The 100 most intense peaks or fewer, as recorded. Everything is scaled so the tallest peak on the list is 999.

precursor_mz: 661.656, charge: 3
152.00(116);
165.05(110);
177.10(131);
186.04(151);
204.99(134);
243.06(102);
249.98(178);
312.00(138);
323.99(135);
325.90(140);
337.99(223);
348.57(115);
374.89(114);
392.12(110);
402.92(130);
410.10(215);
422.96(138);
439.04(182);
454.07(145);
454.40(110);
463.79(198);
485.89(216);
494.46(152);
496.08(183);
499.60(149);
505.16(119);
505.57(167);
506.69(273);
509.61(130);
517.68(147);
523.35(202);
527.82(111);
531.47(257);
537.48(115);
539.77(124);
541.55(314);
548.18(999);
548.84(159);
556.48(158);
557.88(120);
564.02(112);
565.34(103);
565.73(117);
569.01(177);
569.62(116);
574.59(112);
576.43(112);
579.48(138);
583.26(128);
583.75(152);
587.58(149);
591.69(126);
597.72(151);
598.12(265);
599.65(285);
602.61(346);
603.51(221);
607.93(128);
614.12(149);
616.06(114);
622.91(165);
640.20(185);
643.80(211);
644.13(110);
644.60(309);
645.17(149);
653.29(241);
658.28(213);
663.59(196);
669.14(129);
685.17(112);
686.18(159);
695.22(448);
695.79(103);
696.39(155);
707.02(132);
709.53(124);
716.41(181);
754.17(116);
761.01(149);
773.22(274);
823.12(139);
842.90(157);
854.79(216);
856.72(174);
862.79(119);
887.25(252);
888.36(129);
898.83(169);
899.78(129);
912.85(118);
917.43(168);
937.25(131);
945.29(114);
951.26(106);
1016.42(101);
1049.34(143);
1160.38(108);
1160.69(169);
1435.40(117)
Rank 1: SGGFHKVGFEGGQM[+15.9949]PLYR (99%)
Mods: oxidation on M14
Intensity explained: 17%
Protein's organism: Cupriavidus necator
Observed mass: 1981.946 Da
Identified fragments: 337.99 y2, 548.18 y4, 614.12 b6, 644.60 b13²⁺, 685.17 y12²⁺ or a7, 695.22 y5, 823.12 y6 or b16²⁺, 917.43 b9, 937.25 y8, 1160.38 b12, 1435.40 b14

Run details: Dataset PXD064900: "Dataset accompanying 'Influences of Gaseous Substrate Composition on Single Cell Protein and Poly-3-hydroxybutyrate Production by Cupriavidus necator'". The sample comes from Cupriavidus necator H16. Experimental condition: strain: H16 (ATCC 17699); material: cell pellet; medium: defined minimal medium DSM 55 modified. The protein sample was treated with trypsin for digestion. Measured on Orbitrap Fusion Lumos. Low-resolution MS/MS; allow 0.5 m/z on fragment masses.